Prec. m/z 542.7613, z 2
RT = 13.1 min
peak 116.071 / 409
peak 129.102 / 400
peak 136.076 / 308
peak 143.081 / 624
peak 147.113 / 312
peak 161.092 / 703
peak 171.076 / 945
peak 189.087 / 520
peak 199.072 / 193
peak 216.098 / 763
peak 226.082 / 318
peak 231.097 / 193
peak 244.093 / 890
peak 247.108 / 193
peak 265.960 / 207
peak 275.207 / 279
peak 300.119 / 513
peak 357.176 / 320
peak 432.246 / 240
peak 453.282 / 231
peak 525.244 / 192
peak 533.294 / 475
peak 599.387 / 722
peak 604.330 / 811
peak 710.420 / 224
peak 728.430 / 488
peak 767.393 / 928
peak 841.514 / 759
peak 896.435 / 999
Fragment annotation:
129.102	y1-H2O
136.076	immonium Y
147.113	y1
161.092	a2
171.076	b2-H2O
189.087	b2
231.097	internal TE
300.119	b3-H2O
432.246	y4
533.294	y5
604.330	y6
767.393	y7
896.435	y8
Suggested sequence: STEYATDVAK, 0.99
Modified residues: none
Chemical formula: C46H73N11O19
Error: -0.3 ppm
Share of listed intensity explained: 52%
Bonds covered: 6 of 9
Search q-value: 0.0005
Precursor neutral mass: 1083.508 Da
Order not fixed by the main ion series: S1-T2, D7-A9

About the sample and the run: Recorded for this sample: material: biological traces on historical clothing; extract: SDS-PAGE single band, trypsin digest. Digestion of the proteins employed trypsin. The experiment used Orbitrap Astral as its mass spectrometer.